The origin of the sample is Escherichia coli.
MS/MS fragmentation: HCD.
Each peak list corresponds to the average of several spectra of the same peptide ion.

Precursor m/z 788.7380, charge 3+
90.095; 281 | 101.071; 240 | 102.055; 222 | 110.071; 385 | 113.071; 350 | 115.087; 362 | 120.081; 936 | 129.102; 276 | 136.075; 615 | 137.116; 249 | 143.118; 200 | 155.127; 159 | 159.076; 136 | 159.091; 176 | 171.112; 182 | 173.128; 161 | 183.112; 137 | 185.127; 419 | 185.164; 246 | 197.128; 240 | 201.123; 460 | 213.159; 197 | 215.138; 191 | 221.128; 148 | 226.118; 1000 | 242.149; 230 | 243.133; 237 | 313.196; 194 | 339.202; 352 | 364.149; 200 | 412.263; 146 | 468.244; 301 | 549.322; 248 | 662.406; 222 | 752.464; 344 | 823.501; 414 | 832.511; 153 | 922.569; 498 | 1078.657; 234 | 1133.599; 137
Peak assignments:
120.081: immonium F
110.071: immonium H
339.202: int. PQI
468.244: int. PQIE
137.116: y1-H2O
549.322: y5
101.071: immonium Q
102.055: immonium E
662.406: y6
364.149: int. TFD
313.196: y3
155.127: y1
832.511: y8
412.263: y4
1133.599: y11
Rank 1: GMPQIEVTFDIDADGILHVSAK(+8) [probable]
Molecular formula: C98[13C]6H166N24[15N]2O34S
Protein: Chaperone protein DnaK (dnaK, P0A6Y8)